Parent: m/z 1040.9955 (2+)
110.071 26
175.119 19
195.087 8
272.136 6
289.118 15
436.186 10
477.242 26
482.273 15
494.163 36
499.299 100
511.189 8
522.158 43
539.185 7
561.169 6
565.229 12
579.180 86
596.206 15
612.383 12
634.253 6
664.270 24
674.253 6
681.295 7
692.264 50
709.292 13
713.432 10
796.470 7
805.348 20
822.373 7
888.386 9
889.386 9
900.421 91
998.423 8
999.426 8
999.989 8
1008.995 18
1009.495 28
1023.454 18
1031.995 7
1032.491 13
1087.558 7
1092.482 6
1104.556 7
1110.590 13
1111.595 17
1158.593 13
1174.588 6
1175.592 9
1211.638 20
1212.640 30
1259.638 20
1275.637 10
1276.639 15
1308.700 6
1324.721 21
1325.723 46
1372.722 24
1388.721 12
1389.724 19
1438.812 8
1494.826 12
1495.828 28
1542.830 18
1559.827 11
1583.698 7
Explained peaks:
175.119,y1+
499.299,y4+
612.383,y5+
713.432,y6+
1087.558,y9+
1158.593,y10+
1259.638,y11+
1372.722,y12+
1542.830,y14+
539.185,b5+
596.206,b6+
709.292,b7+
822.373,b8+
272.136,y2-NH3+
482.273,y4-NH3+
522.158,b5-NH3+
579.180,b6-NH3+
692.264,b7-NH3+
805.348,b8-NH3+
511.189,a5+
681.295,a7+
1031.995,prec-H2O++
1032.491,prec-NH3++
195.087,int(HG)
110.071,imm H
Match: GNDDHGILTANEMTIPLNR
Confidence: probable, 90%
Modified residues: none | Elemental formula: C86H141N27O31S | Precursor error: -11.7 ppm | Intensity explained: 46% | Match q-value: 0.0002 | Precursor neutral mass: 2079.976 Da | Termini: one end was not made by the enzyme

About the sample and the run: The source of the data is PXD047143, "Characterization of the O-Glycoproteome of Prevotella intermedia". The analysed material came from Prevotella intermedia ATCC 25611 = DSM 20706. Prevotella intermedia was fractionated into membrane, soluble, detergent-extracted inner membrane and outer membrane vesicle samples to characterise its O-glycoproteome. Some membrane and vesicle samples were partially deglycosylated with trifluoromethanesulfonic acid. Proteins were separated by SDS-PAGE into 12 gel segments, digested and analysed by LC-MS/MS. The sample: strain: ATCC 25611. The sample was digested using trypsin. What were the spectra measured on? Orbitrap Fusion Lumos.